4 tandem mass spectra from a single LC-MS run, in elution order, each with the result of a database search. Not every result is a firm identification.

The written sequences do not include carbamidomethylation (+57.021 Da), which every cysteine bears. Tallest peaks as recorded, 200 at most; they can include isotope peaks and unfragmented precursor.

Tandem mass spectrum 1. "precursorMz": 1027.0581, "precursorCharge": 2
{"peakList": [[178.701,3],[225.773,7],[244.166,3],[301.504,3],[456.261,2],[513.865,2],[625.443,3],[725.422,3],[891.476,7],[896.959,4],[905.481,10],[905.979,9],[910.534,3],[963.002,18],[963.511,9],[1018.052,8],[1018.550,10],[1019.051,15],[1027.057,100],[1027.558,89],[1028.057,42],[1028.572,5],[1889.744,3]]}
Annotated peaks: 244.17 = y2 +PK | 725.42 = y7 | 910.53 = y9 +GK | 456.26 = b4 | 905.48 = b17²⁺ | 896.96 = b17-NH3²⁺ | 1018.05 = precursor-H2O²⁺ | 1027.06 = precursor²⁺ | 905.98 = b17²⁺ 13C | 1018.55 = precursor-H2O²⁺ 13C | 1019.05 = precursor-H2O²⁺ 13C2 | 1027.56 = precursor²⁺ 13C | 1028.06 = precursor²⁺ 13C2
Likeliest peptide: RVAEETTRAEGKPEAALPK (confidence 60%)
Precursor neutral mass: 2052.102 Da

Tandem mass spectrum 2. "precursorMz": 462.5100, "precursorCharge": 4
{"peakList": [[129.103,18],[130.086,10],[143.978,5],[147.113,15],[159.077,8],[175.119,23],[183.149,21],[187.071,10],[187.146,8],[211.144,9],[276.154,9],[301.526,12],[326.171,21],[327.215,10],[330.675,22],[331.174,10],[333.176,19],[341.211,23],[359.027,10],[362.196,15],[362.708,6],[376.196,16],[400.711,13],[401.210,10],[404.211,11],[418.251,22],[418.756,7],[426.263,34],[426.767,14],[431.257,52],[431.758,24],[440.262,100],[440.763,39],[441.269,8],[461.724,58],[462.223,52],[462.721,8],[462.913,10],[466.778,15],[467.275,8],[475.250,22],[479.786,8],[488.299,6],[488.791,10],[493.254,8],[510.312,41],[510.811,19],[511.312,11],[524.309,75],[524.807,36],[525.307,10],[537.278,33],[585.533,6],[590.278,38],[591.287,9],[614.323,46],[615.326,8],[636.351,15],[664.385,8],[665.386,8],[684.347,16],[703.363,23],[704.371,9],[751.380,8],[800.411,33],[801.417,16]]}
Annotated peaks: 147.11 = y1 +K | 276.15 = y2 +E | 333.18 = y3 +G | 404.21 = y4 +A | 475.25 = y5 +A | 590.28 = y6 +D | 703.36 = y7 +L | 800.41 = y8 +P | 400.71 = y8²⁺ | 341.21 = b6²⁺ | 440.26 = b8²⁺ +PT | 488.79 = b9²⁺ +P | 524.31 = b10²⁺ +A | 129.10 = y1-H2O | 130.09 = y1-NH3 | 664.39 = b6-NH3 | 431.26 = b8-H2O²⁺ | 479.79 = b9-H2O²⁺ | 159.08 = internal DA-CO | 183.15 = internal PL-CO | 187.07 = internal DA | 211.14 = internal PL | 326.17 = internal PLD | 401.21 = y8²⁺ 13C | 431.76 = b8-H2O²⁺ 13C | 440.76 = b8²⁺ 13C | 441.27 = b8²⁺ 13C2 | 524.81 = b10²⁺ 13C | 525.31 = b10²⁺ 13C2 | 704.37 = y7 13C | 801.42 = y8 13C
Likeliest peptide: SRRPLAPTPAPLDAAGEK (confidence 99%)
Cleavages seen: 11 of 17
Organism: Streptomyces peucetius
Precursor neutral mass: 1846.011 Da
Likely co-fragmented peptide: RTDALGHVTFGGR (3+, m/z 462.91): 175.12 = y1 | 537.28 = y5 | 614.32 = b6 | 636.35 = y6 | 751.38 = b7

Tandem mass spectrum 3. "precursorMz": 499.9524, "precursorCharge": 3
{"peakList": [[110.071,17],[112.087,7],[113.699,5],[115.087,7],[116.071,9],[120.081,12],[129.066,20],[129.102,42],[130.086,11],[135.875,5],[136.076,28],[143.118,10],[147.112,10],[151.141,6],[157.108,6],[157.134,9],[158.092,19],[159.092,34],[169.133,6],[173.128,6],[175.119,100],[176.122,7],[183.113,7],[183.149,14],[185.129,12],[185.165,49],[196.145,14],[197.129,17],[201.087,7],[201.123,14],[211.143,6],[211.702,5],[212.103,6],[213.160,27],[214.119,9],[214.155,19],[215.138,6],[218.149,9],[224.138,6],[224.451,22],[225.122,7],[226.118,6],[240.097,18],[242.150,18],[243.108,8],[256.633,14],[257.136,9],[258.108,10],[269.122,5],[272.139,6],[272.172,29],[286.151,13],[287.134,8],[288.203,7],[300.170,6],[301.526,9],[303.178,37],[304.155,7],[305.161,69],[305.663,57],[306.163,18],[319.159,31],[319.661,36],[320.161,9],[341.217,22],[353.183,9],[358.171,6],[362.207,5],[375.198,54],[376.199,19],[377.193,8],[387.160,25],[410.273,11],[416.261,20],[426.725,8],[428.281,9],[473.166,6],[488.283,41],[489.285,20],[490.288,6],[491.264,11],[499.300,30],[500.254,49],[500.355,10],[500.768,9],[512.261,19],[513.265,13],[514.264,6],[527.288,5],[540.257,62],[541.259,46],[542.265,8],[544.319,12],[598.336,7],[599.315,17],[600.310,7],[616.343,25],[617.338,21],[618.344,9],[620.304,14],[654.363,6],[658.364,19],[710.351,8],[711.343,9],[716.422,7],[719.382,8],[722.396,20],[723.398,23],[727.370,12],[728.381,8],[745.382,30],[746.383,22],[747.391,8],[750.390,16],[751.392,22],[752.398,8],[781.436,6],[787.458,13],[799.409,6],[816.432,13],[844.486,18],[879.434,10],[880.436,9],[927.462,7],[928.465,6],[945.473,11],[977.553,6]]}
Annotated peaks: 175.12 = y1 +R | 303.18 = y2 +Q | 416.26 = y3 +I | 544.32 = y4 +Q | 658.36 = y5 +N | 816.43 = y7 +GT | 945.47 = y8 +E | 213.16 = b2 +VL | 341.22 = b3 +Q | 157.11 = y1-H2O | 158.09 = y1-NH3 | 286.15 = y2-NH3 | 527.29 = y4-NH3 | 799.41 = y7-NH3 | 927.46 = y8-H2O | 185.17 = a2 | 112.09 = immonium R-NH3 | 176.12 = y1 13C | 928.47 = y8-H2O 13C
Likeliest peptide: VLQIVEGTNQIQR (confidence 99%)
Cleavages seen: 9 of 12
Organism: Streptomyces peucetius
Precursor neutral mass: 1496.835 Da
Likely co-fragmented peptide: YRGYPIEQLAER (3+, m/z 498.93): 375.20 = y3 | 377.19 = b3 | 488.28 = y4 | 540.26 = b4 | 616.34 = y5 | 745.38 = y6 | 750.39 = b6 | 879.43 = b7

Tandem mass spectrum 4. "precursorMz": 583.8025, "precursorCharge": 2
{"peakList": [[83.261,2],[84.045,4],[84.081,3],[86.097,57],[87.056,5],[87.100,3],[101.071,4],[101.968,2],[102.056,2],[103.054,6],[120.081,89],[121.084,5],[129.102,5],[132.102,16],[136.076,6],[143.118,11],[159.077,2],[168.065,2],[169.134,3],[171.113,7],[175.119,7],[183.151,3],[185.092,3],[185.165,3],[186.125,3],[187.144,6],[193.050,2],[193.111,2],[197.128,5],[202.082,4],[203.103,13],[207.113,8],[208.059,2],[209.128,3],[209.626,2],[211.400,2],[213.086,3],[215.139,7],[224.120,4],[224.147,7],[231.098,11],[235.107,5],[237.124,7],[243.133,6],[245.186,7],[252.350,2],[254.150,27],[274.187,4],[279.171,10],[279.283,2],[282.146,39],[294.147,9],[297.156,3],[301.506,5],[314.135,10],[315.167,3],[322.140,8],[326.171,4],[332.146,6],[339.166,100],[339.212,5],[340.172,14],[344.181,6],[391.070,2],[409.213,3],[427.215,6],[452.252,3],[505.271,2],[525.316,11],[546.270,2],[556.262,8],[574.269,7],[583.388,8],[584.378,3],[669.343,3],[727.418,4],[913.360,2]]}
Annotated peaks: 132.10 = y1 +L | 279.17 = y2 +F | 231.10 = b2 +TE | 332.15 = b3 +T | 574.27 = b5 +IE | 213.09 = b2-H2O | 314.14 = b3-H2O | 427.22 = b4-H2O | 556.26 = b5-H2O | 669.34 = b6-H2O | 203.10 = a2 | 297.16 = internal INS-H2O | 315.17 = internal INS | 326.17 = internal ETI-H2O | 344.18 = internal ETI | 84.05 = immonium E-H2O | 86.10 = immonium L/I | 87.06 = immonium N | 102.06 = immonium E | 120.08 = immonium F | 87.10 = immonium L/I 13C | 121.08 = immonium F 13C
Likeliest peptide: TETIEINSFL (confidence 80%)
Precursor neutral mass: 1165.590 Da

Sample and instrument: The sample was sourced from Streptomyces peucetius subsp. caesius. Proteolytic enzyme: trypsin. The fragmentation method was HCD, and the measurements were made on Q Exactive HF.